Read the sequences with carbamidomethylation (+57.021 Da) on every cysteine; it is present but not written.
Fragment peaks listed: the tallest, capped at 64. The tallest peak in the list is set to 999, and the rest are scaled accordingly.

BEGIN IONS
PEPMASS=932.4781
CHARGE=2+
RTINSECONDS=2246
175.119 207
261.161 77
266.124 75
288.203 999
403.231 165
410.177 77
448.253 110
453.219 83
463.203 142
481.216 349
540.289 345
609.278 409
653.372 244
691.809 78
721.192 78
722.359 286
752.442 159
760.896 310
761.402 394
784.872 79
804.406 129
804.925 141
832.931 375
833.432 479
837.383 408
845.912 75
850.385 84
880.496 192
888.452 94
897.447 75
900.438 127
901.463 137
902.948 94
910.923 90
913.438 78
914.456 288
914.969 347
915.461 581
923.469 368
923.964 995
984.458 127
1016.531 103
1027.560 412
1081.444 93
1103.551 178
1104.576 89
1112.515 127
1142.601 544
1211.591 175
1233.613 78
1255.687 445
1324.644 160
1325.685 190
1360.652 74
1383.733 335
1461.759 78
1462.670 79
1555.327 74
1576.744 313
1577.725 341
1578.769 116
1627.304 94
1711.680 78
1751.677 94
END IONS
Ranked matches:
#1 AQGSHQIDFQVLHDLR | near certain, 99%
Modified residues: none; Formula: C81H126N26O25; Calculated monoisotopic mass: 1862.9387 Da; Mass error: +1.6 ppm; Matched intensity: 70%
Interpreted peaks:
y1: 175.119
internal-HQ: 266.124
y2: 288.203
y3: 403.231
internal-QGSH: 410.177
a5: 453.219
b5-H2O: 463.203
b5: 481.216
y4: 540.289
b6: 609.278
y5: 653.372
b7: 722.359
y6: 752.442
y12++: 760.896
y12++ iso1: 761.402
y13++: 804.406
y14++: 832.931
y14++ iso1: 833.432
b8: 837.383
y7: 880.496
y15-NH3++: 888.452
parent-H2O++: 923.469
parent-NH3++: 923.964
b9: 984.458
y8: 1027.560
b10: 1112.515
y9: 1142.601
b11: 1211.591
y10: 1255.687
b12: 1324.644
y11: 1383.733
b14: 1576.744

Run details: Sample details: run type: standard. For these spectra the fragmentation method was HCD. Source: synthetic peptides.